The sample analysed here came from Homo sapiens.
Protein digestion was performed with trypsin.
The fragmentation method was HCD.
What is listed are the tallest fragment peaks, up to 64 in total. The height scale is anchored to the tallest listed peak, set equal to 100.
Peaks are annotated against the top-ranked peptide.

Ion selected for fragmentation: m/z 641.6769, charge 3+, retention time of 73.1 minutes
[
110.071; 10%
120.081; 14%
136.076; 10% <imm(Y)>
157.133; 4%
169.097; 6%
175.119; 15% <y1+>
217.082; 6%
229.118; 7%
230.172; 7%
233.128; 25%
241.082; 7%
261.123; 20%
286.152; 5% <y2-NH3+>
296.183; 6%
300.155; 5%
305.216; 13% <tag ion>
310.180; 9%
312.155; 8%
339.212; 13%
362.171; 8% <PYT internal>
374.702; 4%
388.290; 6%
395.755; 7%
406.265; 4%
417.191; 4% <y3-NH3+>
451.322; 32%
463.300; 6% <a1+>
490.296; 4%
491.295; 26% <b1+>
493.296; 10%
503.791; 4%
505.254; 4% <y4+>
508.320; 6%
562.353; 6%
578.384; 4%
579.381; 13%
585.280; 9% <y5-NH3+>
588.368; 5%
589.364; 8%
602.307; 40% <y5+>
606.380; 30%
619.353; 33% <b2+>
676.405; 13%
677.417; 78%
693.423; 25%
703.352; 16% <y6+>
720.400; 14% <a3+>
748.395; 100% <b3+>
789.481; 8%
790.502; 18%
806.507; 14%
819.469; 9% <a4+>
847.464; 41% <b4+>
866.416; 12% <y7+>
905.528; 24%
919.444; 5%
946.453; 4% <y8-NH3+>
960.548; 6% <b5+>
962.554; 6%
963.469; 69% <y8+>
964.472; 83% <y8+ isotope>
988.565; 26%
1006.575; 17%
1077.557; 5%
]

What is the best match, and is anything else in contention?
1. [TMTpro]-WQEVIPYTPAMQR, 0.99

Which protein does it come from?
Heme oxygenase 1 (HMOX1, P09601), residues 101 to 113.